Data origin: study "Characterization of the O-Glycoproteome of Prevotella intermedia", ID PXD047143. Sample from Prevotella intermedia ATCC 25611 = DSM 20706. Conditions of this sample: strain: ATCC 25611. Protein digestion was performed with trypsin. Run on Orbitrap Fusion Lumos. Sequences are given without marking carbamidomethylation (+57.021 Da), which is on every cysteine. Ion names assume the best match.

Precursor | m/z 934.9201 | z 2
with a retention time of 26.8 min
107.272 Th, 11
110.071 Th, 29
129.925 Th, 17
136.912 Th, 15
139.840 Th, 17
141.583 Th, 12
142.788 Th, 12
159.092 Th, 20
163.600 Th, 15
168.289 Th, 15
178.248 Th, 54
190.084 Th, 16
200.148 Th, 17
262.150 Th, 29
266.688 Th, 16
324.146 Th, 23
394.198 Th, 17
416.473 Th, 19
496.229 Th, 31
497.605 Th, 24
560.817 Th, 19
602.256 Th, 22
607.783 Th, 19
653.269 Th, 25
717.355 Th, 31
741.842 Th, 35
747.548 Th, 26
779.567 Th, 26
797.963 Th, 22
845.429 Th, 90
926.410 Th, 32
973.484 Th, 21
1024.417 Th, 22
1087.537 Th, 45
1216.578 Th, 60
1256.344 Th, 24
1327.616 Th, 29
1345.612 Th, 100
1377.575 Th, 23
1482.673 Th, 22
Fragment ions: y2 = 262.150; y7 = 845.429; y8 = 973.484; y9 = 1087.537; y10 = 1216.578; y11 = 1345.612; y12 = 1482.673; y12 2+ = 741.842; b5 = 653.269; b8 = 1024.417; b11 = 1377.575; y11-H2O = 1327.616; p-NH3 2+ = 926.410; internal-WH = 324.146; imm(H) = 110.071; imm(W) = 159.092
Leading candidate: AEWHEENQPQQMVSR
Probability correct: 0.99
PTMs: none; Calculated monoisotopic mass: 1867.8271 Da; Explained intensity: 55%; Bond coverage: 8 of 14; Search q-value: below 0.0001; Residues the ladder does not order: A1-W3, P9-Q11, M12-V13, S14-R15